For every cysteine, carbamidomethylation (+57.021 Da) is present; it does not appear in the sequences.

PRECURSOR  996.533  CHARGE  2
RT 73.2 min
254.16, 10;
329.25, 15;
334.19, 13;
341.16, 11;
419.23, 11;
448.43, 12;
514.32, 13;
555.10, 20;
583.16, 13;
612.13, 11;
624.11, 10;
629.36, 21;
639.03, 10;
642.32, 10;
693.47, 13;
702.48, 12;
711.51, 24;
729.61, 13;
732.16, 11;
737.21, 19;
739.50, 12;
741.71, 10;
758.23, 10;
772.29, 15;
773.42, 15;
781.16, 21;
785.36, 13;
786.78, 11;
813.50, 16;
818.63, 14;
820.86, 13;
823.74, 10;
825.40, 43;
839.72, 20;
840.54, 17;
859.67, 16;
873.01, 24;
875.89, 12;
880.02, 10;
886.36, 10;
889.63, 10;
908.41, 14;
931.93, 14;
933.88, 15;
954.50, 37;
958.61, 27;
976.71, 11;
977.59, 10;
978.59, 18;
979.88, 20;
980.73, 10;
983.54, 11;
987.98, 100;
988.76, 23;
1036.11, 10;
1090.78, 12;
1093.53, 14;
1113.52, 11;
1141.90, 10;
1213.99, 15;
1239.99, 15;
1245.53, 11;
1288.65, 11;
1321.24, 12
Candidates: {"EFGLIDDILHKRPEPAAA": "good, 90%"}
Modifications: none
Formula: C90H142N24O27
Theoretical neutral mass: 1991.0476 Da
Intensity explained: 24%
Bond coverage: 5 of 17
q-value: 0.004
From protein: ATP-dependent Clp protease proteolytic subunit (clpP, A9W5F5)
Position in protein: 191-208
Taxon: Methylorubrum extorquens
Neutral mass: 1991.051 Da
Annotated peaks:
  987.98 p-H2O^2+
  958.61 y9-H2O
  711.51 y7
  839.72 y8
  329.25 y4
  772.29 b7-H2O
  334.19 b3
  693.47 y7-H2O
  419.23 a4
  976.71 y9

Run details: This sample is of Methylorubrum extorquens PA1 origin. Conditions of this sample: strain: PA1; material: bacterial cells. Proteins were cut into peptides with trypsin. Tandem mass spectra were obtained on Orbitrap Fusion by means of HCD fragmentation. Expect fragment mass errors of up to 0.5 m/z.